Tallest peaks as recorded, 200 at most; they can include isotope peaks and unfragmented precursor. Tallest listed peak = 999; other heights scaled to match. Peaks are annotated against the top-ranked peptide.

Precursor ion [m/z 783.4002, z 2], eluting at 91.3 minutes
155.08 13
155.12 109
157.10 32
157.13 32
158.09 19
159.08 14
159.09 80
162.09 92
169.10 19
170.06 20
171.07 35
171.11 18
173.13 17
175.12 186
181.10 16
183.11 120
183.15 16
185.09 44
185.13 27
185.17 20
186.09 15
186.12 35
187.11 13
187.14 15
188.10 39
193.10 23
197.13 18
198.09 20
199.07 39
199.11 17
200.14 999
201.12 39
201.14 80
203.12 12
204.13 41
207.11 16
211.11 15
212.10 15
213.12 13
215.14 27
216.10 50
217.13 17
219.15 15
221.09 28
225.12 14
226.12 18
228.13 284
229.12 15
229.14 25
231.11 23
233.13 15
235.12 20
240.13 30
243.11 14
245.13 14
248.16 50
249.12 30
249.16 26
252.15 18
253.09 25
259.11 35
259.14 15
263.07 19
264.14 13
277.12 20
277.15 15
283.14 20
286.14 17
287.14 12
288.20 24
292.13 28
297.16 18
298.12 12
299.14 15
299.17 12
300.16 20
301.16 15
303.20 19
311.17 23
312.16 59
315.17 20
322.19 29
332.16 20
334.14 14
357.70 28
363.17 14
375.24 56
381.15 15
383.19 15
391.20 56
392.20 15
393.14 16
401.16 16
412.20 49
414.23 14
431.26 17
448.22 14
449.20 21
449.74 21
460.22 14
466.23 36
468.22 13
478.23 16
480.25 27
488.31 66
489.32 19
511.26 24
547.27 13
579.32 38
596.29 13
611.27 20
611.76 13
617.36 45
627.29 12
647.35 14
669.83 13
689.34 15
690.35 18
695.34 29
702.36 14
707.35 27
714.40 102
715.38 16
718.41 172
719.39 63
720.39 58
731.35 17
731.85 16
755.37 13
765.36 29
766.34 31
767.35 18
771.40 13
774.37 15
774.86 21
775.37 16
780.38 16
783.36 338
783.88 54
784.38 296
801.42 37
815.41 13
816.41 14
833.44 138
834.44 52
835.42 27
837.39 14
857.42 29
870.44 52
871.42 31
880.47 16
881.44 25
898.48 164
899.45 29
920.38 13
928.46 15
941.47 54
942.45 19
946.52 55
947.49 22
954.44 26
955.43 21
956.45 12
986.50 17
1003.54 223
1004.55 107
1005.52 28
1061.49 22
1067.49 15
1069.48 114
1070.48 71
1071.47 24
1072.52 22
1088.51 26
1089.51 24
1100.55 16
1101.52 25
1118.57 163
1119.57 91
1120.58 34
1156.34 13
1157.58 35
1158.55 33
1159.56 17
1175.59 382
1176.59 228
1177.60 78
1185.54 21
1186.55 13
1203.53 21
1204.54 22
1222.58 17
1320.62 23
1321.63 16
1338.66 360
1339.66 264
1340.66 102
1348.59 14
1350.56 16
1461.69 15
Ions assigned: 175.12 y1, 288.20 y2, 375.24 y3, 617.36 y5, 718.41 y6, 833.44 y7, 946.52 y8, 1003.54 y9, 1118.57 y10, 1175.59 y11, 1338.66 y12, 669.83 y12^2, 228.13 b2, 391.20 b3, 448.22 b4, 158.09 y1-NH3, 816.41 y7-NH3, 1100.55 y10-H2O, 1157.58 y11-H2O, 211.11 b2-NH3, 200.14 a2, 171.11 int(GL), 173.13 int(LS-CO), 183.11 int(LS-H2O), 193.10 int(YG-CO), 201.12 int(LS), 221.09 int(YG), 249.16 int(IY-CO), 277.15 int(IY), 286.14 int(N[Deamidated]GL), 393.14 int(YGN[Deamidated]G), 449.20 int(IYGN[Deamidated]), 201.14 a2 iso1, 229.14 b2 iso1, 834.44 y7 iso1, 1004.55 y9 iso1, 1119.57 y10 iso1, 1120.58 y10 iso2, 1176.59 y11 iso1, 1177.60 y11 iso2, 1339.66 y12 iso1, 1340.66 y12 iso2
Proposed sequence: NIYGN[Deamidated]GLDTELSIR (0.90)
Mods: deamidation on N5; Molecular formula: C67H108N18O25; Calculated monoisotopic mass: 1564.7733 Da; Precursor error: +8.0 ppm; Bonds covered: 11 of 13; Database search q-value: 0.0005; Protein match: Vitellogenin domain-containing protein (101743290, A0A8R2M810); Position in protein: 1880-1893; Order taken from the database: N1-I2, E10-L11

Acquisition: Material from Bombyx mori was analysed. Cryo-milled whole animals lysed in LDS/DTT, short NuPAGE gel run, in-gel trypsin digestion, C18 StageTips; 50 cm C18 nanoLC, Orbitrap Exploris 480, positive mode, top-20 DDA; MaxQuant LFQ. Experimental condition: material: whole animal; time: egg, freshly laid (white); stage: egg. The sample was digested using trypsin. MS2 spectra: HCD, acquired on Orbitrap Exploris 480.